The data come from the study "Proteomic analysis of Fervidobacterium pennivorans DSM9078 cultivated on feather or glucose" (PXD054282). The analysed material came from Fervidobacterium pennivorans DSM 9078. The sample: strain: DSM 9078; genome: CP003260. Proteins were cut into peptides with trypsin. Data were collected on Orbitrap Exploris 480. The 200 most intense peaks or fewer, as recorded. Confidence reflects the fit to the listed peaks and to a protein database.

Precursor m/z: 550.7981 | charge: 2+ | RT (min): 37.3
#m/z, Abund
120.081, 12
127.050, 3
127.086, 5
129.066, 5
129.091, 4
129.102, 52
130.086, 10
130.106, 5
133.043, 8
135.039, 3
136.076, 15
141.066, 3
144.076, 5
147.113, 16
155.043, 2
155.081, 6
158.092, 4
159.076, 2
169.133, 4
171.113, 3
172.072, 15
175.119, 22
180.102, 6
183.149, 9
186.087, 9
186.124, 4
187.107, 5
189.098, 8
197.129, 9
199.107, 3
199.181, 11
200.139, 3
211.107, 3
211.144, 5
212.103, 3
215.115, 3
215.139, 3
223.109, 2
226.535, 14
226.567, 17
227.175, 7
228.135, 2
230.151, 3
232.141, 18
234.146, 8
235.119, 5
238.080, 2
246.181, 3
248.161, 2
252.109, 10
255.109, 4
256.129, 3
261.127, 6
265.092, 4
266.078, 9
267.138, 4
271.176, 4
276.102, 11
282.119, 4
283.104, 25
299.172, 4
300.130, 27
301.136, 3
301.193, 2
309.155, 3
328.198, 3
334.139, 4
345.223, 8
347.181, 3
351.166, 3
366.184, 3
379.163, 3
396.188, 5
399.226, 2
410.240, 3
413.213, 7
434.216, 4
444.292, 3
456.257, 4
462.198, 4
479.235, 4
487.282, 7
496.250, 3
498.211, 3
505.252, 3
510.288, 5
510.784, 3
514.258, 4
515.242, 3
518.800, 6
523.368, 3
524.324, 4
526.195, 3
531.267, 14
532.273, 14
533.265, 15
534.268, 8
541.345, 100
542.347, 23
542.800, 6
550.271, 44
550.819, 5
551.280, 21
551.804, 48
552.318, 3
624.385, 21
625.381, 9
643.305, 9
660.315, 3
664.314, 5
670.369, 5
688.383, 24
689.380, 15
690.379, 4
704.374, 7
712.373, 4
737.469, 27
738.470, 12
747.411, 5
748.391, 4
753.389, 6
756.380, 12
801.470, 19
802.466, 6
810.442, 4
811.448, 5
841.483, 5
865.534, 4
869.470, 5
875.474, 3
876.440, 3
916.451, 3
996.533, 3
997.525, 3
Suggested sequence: NGQLM[Oxidation]PVIGR
Confidence in the match: 99%
Precursor error: +0.8 ppm
Matched intensity: 38%
Backbone bonds with an ion: 8 of 9
Protein match: ATPase with chaperone activity, ATP-binding subunit (Ferpe_0227, H9UA35)
Ion assignments: 144.076 a2, 155.043 b2-17, 158.092 y1-17, 172.072 b2, 175.119 y1, 215.115 y2-17, 232.141 y2, 271.176 y5^2, 282.119 b3-18, 283.104 b3-17, 299.172 int GQL, 300.130 b3, 301.136 b3 isotope, 328.198 y3-17, 345.223 y3, 396.188 b4-17, 413.213 b4, 444.292 y4, 496.250 b5-64, 518.800 parent-64^2, 524.324 y5-17, 541.345 y5, 542.347 y5 isotope, 624.385 y6-64, 688.383 y6, 689.380 y6 isotope, 690.379 y6 2nd isotope, 737.469 y7-64, 738.470 y7-64 isotope, 756.380 b7, 801.470 y7, 869.470 b8